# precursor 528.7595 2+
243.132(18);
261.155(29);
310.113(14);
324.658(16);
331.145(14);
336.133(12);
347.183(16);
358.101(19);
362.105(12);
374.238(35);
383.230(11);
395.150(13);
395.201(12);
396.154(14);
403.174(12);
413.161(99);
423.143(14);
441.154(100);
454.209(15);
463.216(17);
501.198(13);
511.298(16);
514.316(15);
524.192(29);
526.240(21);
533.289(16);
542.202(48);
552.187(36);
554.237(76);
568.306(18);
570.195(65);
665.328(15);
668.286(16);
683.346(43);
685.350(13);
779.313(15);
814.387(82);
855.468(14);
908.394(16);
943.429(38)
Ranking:
1. LEMDGHINK 99%
Calculated monoisotopic mass: 1055.5070 Da | Intensity explained: 36% | Measured neutral mass: 1055.504 Da | Residues the ladder does not order: D4-G5, N8-K9
Explained peaks: [(261.155, "y2"), (374.238, "y3"), (511.298, "y4"), (683.346, "y6"), (814.387, "y7"), (943.429, "y8"), (243.132, "b2"), (463.216, "y8-H2O(2+)"), (310.113, "int. DGH"), (441.154, "int. MDGH")]

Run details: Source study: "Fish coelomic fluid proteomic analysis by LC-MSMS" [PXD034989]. Digestion was done with trypsin. The data come from timsTOF Pro.